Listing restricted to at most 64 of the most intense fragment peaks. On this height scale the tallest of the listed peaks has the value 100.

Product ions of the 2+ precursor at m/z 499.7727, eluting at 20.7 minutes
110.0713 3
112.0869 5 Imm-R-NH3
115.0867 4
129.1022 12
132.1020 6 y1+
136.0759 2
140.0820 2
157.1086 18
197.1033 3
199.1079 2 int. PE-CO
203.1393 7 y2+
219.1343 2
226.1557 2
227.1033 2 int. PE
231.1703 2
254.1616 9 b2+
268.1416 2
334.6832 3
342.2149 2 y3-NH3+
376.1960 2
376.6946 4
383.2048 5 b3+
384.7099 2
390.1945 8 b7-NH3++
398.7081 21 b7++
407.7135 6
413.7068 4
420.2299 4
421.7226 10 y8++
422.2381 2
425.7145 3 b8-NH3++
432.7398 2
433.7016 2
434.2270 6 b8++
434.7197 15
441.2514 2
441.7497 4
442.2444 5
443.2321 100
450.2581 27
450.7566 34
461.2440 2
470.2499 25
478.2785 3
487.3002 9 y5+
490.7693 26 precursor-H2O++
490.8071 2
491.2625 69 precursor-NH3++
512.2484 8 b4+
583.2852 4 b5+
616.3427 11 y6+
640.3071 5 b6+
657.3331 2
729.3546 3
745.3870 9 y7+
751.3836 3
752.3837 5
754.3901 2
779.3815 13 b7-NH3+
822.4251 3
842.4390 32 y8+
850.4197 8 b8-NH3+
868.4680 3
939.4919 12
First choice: RPEEAGRAL, probability 0.99
Modified residues: none | Formula: C41H71N15O14 | Monoisotopic mass: 997.5305 Da | Intensity explained: 45% | Bonds covered: 8 of 8 | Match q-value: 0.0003 | Source protein: Pentraxin-related protein PTX3 (PTX3, P26022) | Protein positions: 141-149 | Protein's organism: Homo sapiens | Order not fixed by the main ion series: none

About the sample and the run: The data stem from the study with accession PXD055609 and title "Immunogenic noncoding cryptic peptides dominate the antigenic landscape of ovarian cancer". The sample under study is from Homo sapiens. Sample details: clinical group: metastatic ovarian cancer; extract: HLA class I immunopeptidome. The peptides under study were measured in the absence of a protease digestion step. Spectra were recorded on Orbitrap Eclipse using HCD fragmentation.